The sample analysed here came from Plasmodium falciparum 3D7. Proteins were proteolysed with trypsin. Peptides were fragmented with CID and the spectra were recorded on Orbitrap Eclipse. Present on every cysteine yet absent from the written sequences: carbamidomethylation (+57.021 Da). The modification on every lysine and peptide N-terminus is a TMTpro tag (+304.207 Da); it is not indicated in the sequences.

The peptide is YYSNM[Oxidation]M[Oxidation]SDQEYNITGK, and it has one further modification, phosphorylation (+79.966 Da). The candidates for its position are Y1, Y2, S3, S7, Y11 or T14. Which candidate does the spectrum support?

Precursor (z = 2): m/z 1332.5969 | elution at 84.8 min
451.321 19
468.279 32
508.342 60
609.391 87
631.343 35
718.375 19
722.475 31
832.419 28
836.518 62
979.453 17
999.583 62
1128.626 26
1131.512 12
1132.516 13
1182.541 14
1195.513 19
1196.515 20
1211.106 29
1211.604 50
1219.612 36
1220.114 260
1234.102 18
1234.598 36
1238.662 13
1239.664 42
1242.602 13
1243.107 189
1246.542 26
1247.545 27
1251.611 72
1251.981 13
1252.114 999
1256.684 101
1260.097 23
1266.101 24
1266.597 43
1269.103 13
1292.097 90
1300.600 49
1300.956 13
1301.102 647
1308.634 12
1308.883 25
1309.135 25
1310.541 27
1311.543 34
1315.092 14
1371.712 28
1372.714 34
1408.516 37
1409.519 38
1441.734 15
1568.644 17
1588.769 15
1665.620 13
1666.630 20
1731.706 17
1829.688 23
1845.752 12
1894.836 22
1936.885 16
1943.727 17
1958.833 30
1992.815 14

The modification is placed on S7, which gives YYSNM[Oxidation]M[Oxidation]S[Phospho]DQEYNITGK. b3 at 718.375, b4 at 832.419 and b5 at 979.453: consistent with S7, not with S3. Take y6 at 999.583, y8 at 1256.684 and b8 at 1408.516: this evidence fits S7 and not Y11. Take b2 at 631.343, b3 at 718.375 and b4 at 832.419: this evidence fits S7 and not Y2.

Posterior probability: 0.99
Annotation: 451.321 y1, 508.342 y2, 609.391 y3, 722.475 y4, 836.518 y5, 999.583 y6, 1128.626 y7, 1256.684 y8, 1371.712 y9, 468.279 b1, 631.343 b2, 718.375 b3, 832.419 b4, 979.453 b5, 1408.516 b8, 1665.620 b10, 1239.664 y8-17, 1195.513 b7-98, 1310.541 b8-98, 1300.600 parent-64(2+), 1196.515 b7-98 M+1, 1311.543 b8-98 M+1, 1372.714 y9 M+1, 1409.519 b8 M+1, 1666.630 b10 M+1